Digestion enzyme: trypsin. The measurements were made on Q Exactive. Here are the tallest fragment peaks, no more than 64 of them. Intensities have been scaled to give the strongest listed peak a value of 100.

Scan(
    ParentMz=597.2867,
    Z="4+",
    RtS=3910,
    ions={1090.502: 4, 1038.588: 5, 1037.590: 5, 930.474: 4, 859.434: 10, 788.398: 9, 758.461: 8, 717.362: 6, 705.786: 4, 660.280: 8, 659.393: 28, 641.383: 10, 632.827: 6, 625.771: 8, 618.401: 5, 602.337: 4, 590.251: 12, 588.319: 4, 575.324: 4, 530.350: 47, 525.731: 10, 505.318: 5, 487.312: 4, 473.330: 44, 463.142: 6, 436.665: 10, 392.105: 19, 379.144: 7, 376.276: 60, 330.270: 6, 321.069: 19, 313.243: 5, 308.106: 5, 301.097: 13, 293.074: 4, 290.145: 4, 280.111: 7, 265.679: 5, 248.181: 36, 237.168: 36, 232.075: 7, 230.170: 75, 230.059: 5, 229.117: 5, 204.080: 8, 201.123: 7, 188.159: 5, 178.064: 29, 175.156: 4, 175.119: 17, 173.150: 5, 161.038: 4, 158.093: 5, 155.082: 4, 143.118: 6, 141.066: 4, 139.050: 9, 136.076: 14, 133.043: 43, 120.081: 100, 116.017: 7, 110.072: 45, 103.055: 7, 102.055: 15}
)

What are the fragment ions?
F immonium 120.08 | cleaved tag 230.17 | y1 376.28 | y3 530.35 | y2 473.33 | a1 133.04 | y2^2+ 237.17 | y4 659.39 | b2 321.07 | b3 392.11 | E immonium 102.06 | b8^2+ 590.25 | b7^2+ 525.73 | y4-18 641.38 | b9^2+ 625.77 | y5 758.46 | internal C(+57.02)A-28 204.08 | internal C(+57.02)A 232.08 | internal C(+57.02)F-28 280.11 | internal AC(+57.02)F 379.14 | internal VE-28 201.12 | b4 463.14 | internal DDK(+229.16)E 717.36 | internal VE 229.12 | y3^2+ 265.68 | internal C(+57.02)F 308.11 | a2 293.07 | internal GP 155.08 | internal DDK(+229.16) 588.32 | b10^2+ 705.79 | internal K(+229.16)E 487.31 | internal DK(+229.16)E 602.34

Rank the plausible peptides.
C(+57.02)C(+57.02)AADDK(+229.16)EAC(+57.02)FAVEGPK(+229.16), 99%

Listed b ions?
b2, b3, b4, b7, b8, b9 and b10.

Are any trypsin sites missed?
Total missed: 1 (after K7).

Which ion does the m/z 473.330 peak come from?
The ion y2 gives the peak at m/z 473.330; it corresponds to the last 2 residues (PK), charge 1+.